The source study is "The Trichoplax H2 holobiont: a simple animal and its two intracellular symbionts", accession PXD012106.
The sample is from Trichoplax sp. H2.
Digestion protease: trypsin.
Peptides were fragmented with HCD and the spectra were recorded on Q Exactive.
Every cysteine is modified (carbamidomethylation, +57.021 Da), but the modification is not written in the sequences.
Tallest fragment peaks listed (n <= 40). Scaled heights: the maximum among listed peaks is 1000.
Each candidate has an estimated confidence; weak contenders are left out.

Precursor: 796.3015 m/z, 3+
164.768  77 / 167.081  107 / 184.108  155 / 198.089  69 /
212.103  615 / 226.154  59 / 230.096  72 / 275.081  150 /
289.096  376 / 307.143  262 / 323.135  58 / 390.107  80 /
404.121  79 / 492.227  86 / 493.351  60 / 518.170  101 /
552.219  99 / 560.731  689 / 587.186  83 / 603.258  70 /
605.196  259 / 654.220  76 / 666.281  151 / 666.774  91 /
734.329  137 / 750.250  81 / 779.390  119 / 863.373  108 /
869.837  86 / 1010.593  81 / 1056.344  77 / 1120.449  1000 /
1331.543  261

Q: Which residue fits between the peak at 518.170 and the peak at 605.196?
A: The step is 87.026; serine (S) has residue mass 87.032 and matches it.

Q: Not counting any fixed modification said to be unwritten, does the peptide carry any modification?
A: None.

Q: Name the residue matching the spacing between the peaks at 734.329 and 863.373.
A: The separation is 129.044, consistent with glutamate (E) at residue mass 129.043.

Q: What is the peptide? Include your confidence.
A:
#1 NCDQSYCQPNPCENQGQCK [0.99]

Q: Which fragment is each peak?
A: int. PN-CO at 184.108, int. PN at 212.103, b2 at 275.081, int. CQ at 289.096, y2 at 307.143, b3 at 390.107, int. CDQ at 404.121, y4 at 492.227, b4 at 518.170, y9-NH3 2+ at 552.219, y9 2+ at 560.731, b5-H2O at 587.186, y5-NH3 at 603.258, b5 at 605.196, y11 2+ at 666.281, y6 at 734.329, b6-H2O at 750.250, y7 at 863.373, b8 at 1056.344, y9 at 1120.449, y11 at 1331.543

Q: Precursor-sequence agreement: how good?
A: -0.2 ppm, based on a calculated m/z of 796.3016.

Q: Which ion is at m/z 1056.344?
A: At m/z 1056.344: b8, corresponding to the first 8 residues (NCDQSYCQ), charge 1+.

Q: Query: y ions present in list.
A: y2, y4, y6, y7, y9 and y11.

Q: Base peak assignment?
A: m/z 1120.449, ion y9, the last 9 residues (PCENQGQCK), charge 1+.